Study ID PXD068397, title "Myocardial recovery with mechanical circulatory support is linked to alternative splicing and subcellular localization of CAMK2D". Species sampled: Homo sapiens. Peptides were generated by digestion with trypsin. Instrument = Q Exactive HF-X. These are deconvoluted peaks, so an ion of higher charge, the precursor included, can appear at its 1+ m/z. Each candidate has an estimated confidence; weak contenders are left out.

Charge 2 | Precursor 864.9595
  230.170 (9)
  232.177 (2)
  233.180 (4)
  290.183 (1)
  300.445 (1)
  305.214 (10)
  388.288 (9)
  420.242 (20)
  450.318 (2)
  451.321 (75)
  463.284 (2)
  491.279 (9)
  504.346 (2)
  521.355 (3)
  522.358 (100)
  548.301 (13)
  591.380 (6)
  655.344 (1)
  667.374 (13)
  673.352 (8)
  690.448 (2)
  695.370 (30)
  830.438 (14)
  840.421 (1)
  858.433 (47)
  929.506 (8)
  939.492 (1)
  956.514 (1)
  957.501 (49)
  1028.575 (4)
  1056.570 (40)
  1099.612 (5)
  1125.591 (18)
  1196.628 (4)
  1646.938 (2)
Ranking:
#1 [TMTpro]-DAGFYVVC[Trioxidation]AK[TMTpro] (90%)
Chemical formula: C65[13C]14H123N13[15N]4O23S
Share of listed intensity explained: 87%
Precursor neutral mass: 1727.904 Da
Stretches of unproven order: none
Peak annotations: y2 (522.358) | y1 (451.321) | b6 (957.501) | b5 (858.433) | b7 (1056.570) | b4 (695.370) | b1 (420.242) | a5 (830.438) | a4 (667.374) | b3 (548.301) | cleaved tag (305.214) | b2 (491.279) | a6 (929.506) | y3 (673.352) | a7 (1028.575) | a2 (463.284) | y2-H2O (504.346) | b5-H2O (840.421) | b6-H2O (939.492) | y9++ (655.344)